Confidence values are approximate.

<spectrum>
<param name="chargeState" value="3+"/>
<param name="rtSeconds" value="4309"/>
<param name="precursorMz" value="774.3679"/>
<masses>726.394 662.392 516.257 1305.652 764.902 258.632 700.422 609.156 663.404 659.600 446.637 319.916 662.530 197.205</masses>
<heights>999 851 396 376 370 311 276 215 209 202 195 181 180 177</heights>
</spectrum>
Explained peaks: 516.257 y4, 258.632 y4++, 726.394 y6
Peptide: TNC[Carbamidomethyl]ADNTSLGEFTLAPIPPM[Oxidation]R, probability 60%; anything else, probability 40%
Precursor neutral mass: 2320.082 Da

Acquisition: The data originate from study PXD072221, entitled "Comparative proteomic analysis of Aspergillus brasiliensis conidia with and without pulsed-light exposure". The sample derives from Aspergillus brasiliensis CBS 101740. Proteins briefly migrated in SDS-PAGE, excised as a single band, cysteines alkylated, trypsin digested; label-free LC-MS/MS on a Q Exactive HF. The peptides result from digestion with trypsin. The peptides were measured on Q Exactive HF.